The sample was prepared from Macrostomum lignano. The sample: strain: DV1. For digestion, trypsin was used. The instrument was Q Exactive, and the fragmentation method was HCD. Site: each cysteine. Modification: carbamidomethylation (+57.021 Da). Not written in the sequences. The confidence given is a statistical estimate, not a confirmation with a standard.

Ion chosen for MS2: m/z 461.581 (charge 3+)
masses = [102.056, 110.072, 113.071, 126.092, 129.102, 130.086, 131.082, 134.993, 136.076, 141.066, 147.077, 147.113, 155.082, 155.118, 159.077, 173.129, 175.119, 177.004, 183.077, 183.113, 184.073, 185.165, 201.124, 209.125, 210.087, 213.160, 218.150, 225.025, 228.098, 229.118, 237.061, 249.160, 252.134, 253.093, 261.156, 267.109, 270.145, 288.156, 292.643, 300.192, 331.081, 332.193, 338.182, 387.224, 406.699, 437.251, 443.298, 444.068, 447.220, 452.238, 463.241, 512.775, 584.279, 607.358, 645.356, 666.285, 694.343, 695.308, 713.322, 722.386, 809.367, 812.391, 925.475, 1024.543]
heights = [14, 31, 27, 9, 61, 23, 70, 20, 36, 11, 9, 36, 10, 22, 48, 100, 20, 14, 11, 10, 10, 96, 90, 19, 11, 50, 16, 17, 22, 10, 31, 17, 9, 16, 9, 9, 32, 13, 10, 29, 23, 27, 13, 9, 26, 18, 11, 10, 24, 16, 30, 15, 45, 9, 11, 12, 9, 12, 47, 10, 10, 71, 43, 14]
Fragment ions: 147.113 [y1 +K] | 218.150 [y2 +A] | 332.193 [y3 +N] | 447.220 [y4 +D] | 584.279 [y5 +H] | 292.643 [y5^2] | 713.322 [y6 +E] | 812.391 [y7 +V] | 406.699 [y7^2] | 925.475 [y8 +I] | 463.241 [y8^2] | 1024.543 [y9 +V] | 512.775 [y9^2] | 159.077 [b2 +AS] | 129.102 [y1-H2O] | 130.086 [y1-NH3] | 201.124 [y2-NH3] | 695.308 [y6-H2O] | 141.066 [b2-H2O] | 228.098 [b3-H2O] | 131.082 [a2] | 185.165 [int LV-CO] | 213.160 [int LV] | 229.118 [int VE] | 253.093 [int HD] | 267.109 [int EH] | 270.145 [int SSL-H2O] | 288.156 [int SSL] | 300.192 [int SLV] | 387.224 [int SSLV] | 102.056 [Imm-E] | 110.072 [Imm-H]
Matches: {"ASSLVIVEHDNAK": "near certain, 99%"}
Modifications: none; Calculated monoisotopic mass: 1381.7201 Da; Explained intensity: 65%; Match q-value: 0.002; Peptide ends: one end was not made by the enzyme; Residues the ladder does not order: A1-S2, S3-L4